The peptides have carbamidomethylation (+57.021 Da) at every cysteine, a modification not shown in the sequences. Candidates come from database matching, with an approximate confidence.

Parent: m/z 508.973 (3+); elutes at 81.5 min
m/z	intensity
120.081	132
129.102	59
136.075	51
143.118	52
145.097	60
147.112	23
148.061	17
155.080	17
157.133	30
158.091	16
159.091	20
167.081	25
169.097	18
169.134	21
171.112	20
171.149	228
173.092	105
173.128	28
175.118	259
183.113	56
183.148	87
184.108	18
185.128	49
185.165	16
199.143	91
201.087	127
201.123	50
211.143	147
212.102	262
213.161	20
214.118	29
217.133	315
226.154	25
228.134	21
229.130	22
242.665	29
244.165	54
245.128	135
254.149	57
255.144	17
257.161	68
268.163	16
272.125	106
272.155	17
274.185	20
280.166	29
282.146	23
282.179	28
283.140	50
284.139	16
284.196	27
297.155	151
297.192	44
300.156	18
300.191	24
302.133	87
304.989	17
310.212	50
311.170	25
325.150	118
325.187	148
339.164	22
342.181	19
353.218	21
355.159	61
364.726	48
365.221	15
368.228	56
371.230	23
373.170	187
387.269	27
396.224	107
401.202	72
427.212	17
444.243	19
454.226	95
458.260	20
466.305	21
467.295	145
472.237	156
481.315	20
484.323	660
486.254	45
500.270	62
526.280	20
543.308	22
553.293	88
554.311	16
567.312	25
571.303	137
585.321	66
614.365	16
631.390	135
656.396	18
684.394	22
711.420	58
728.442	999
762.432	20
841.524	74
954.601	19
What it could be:
- VVTAEAIIPFPLVR (firm, 99%)
Theoretical neutral mass: 1523.9076 Da
Intensity explained: 69%
Bonds covered: 12 of 13
Residues whose order the peaks leave open: none
Peaks accounted for: 175.118 y1 | 274.185 y2 | 387.269 y3 | 484.323 y4 | 242.665 y4^2 | 631.390 y5 | 728.442 y6 | 364.726 y6^2 | 841.524 y7 | 954.601 y8 | 199.143 b2 | 300.191 b3 | 371.230 b4 | 500.270 b5 | 571.303 b6 | 684.394 b7 | 158.091 y1-NH3 | 257.161 y2-NH3 | 467.295 y4-NH3 | 614.365 y5-NH3 | 711.420 y6-NH3 | 282.179 b3-H2O | 353.218 b4-H2O | 553.293 b6-H2O | 171.149 a2 | 543.308 a6 | 656.396 a7 | 145.097 TA-CO internal | 155.080 TA-H2O internal | 157.133 AI-CO internal | 173.092 TA internal | 173.128 VT-CO internal | 183.113 VT-H2O internal | 183.148 IP-CO internal | 185.128 AI internal | 185.165 LV-CO internal | 201.087 AE internal | 201.123 VT internal | 211.143 IP internal | 213.161 LV internal | 217.133 PF-CO internal | 245.128 PF internal | 272.125 AEA internal | 302.133 TAE internal | 310.212 PLV internal | 342.181 PFP internal | 373.170 TAEA internal | 401.202 VTAE internal | 120.081 immonium F

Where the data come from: Organism of origin: Mus musculus. Experimental condition: material: male germ cells; fraction: fraction 5. Cleavage enzyme: trypsin. Acquired on Q Exactive HF with HCD.